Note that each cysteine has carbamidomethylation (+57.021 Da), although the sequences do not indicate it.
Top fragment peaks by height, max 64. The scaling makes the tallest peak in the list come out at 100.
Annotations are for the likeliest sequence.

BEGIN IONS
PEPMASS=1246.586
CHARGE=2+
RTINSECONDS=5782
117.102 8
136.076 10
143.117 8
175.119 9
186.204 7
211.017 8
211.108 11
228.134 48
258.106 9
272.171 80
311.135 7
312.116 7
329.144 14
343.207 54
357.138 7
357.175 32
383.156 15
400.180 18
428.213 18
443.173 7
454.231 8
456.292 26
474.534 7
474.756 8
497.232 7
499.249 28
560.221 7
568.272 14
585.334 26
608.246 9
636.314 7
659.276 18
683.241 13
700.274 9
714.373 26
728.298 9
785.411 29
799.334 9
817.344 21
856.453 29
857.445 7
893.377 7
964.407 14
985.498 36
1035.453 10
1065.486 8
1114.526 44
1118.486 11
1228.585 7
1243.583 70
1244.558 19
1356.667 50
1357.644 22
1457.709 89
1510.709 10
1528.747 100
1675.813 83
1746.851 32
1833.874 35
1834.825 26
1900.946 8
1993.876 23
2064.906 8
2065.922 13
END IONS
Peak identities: 1528.747: y14; 1457.709: y13; 1675.813: y15; 272.171: y2; 1243.583: y11; 343.207: y3; 1356.667: y12; 228.134: b2; 1114.526: y10; 985.498: y9; 1833.874: y17; 1746.851: y16; 357.175: b3; 856.453: y8; 785.411: y7; 499.249: b5; 456.292: y4; 714.373: y6; 585.334: y5; 817.344: b8; 428.213: b4; 659.276: b6; 400.180: int(QEAA); 964.407: b9; 329.144: int(QEA); 211.108: b2-NH3; 1118.486: b11-H2O; 1035.453: b10; 258.106: int(QE); 799.334: b8-H2O; 728.298: b7-H2O; 175.119: y1; 311.135: int(QEA-H2O)
ID: VQEAACSAFATLEEEAAEELAPR, very strong, 99%
Modified residues: only the fixed ones
Molecular formula: C105H166N28O40S
Residues whose order the peaks leave open: V1-Q2

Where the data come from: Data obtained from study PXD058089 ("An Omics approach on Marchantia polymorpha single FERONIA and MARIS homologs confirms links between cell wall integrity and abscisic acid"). The sample analysed here came from Marchantia polymorpha. Proteins were digested with trypsin. The measurements used Q Exactive Plus as the mass spectrometer and HCD for fragmentation.